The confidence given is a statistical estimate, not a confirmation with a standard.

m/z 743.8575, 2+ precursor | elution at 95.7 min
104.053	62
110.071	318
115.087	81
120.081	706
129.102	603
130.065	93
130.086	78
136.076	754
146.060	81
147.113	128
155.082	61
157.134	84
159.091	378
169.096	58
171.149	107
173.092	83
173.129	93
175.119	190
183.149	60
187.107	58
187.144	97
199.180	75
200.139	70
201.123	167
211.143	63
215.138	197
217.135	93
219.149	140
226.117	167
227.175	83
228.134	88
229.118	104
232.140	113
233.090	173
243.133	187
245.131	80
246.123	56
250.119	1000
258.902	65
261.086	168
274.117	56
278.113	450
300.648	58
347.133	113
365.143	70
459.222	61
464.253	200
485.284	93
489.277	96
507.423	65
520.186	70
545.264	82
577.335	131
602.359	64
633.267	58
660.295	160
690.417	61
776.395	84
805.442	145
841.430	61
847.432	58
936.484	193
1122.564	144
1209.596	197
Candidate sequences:
#1 NYSWMDIITICK [very high, 99%]
Mods: none
Formula: C67H103N15O19S2
Monoisotopic mass: 1485.6996 Da
Bond coverage: 9 of 11
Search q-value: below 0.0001
From protein: Acireductone dioxygenase (ADI1, Q9BV57)
Location: 60-71
Stretches of unproven order: N1-Y2, T9-I10
Annotated peaks: {"imm M": 104.053, "y1-H2O": 129.102, "y1-NH3": 130.086, "imm Y": 136.076, "y1": 147.113, "imm W": 159.091, "int IT-CO": 187.144, "int II-CO": 199.180, "int DI-CO": 201.123, "int IT": 215.138, "int II": 227.175, "int DI": 229.118, "int SW-CO": 246.123, "y2": 250.119, "b2-NH3": 261.086, "int SW": 274.117, "b2": 278.113, "b3-H2O": 347.133, "b3": 365.143, "y4": 464.253, "int SWMD": 520.186, "y5": 577.335, "y6": 690.417, "y7": 805.442, "y8": 936.484, "y9": 1122.564, "y10": 1209.596}

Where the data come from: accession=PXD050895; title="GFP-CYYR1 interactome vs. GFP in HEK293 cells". Species: Homo sapiens. Sample conditions: strain: HEK293; material: cell lysate; extract: GFP-Trap affinity pull-down. Protein digestion was performed with trypsin. Data were collected with HCD fragmentation on Q Exactive HF-X.